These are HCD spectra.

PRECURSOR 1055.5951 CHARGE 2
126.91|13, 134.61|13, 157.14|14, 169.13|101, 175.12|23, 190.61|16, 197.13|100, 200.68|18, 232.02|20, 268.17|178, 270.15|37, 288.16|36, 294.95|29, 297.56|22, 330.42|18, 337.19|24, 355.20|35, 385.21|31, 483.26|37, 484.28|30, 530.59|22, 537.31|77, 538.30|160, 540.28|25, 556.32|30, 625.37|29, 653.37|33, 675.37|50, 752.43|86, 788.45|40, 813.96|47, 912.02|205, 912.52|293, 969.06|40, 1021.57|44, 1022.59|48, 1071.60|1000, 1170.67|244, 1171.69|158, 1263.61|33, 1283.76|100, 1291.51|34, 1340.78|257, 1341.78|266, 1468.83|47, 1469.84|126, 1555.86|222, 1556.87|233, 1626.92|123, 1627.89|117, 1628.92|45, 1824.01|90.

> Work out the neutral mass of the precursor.
2109.176 Da, i.e. (m/z − 1.00728) × 2.

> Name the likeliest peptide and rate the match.
* SSLPVASQGLVPSVLHSYLR [99%]

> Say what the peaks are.
175.12 y1, 538.30 y4, 675.37 y5, 788.45 y6, 1071.60 y9, 1170.67 y10, 1283.76 y11, 1340.78 y12, 1468.83 y13, 1555.86 y14, 1626.92 y15, 813.96 y15++, 912.02 y17++, 288.16 b3, 385.21 b4, 484.28 b5, 270.15 b3-H2O, 537.31 b6-H2O, 1021.57 b11-H2O, 169.13 int(PV-CO), 197.13 int(PV), 268.17 int(PVA), 355.20 int(PVAS), 483.26 int(PVASQ), 540.28 int(PVASQG), 912.52 y17++ isotope, 1341.78 y12 isotope, 1556.87 y14 isotope